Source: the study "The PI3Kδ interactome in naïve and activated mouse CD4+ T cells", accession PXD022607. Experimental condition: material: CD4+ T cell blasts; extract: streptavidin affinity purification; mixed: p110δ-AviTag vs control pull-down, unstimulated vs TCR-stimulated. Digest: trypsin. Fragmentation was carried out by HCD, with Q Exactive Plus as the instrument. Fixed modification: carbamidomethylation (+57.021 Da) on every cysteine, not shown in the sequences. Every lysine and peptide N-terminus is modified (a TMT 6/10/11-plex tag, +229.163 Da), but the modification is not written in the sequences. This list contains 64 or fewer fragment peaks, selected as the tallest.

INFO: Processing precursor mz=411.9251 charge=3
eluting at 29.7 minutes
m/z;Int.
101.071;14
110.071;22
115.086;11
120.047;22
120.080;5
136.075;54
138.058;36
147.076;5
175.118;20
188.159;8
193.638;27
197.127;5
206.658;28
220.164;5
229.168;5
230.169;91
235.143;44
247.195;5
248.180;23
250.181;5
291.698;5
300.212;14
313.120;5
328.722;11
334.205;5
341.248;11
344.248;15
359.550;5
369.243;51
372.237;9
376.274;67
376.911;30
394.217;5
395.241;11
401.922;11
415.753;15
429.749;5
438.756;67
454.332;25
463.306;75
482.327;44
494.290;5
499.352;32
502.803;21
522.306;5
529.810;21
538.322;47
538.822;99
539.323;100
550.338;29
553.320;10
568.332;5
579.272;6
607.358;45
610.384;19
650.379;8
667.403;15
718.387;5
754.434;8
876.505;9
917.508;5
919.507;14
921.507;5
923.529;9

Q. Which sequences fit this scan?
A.
- RLQGSSK 0.99

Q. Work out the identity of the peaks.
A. 101.071: imm. Q; 193.638: b(1)^2; 230.169: whole tag; 250.181: b(2)^2; 334.205: b(4)-NH3^2; 376.274: y(1); 415.753: y(6)-H2O^2; 429.749: b(6)^2; 463.306: y(2); 482.327: b(2)-NH3; 499.352: b(2); 550.338: y(3); 607.358: y(4); 610.384: b(3)-NH3; 667.403: b(4)-NH3; 718.387: y(5)-NH3; 754.434: b(5)-NH3

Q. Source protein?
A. Zinc finger protein 512B (Zfp512b, B7ZCR6), residues 12 to 18.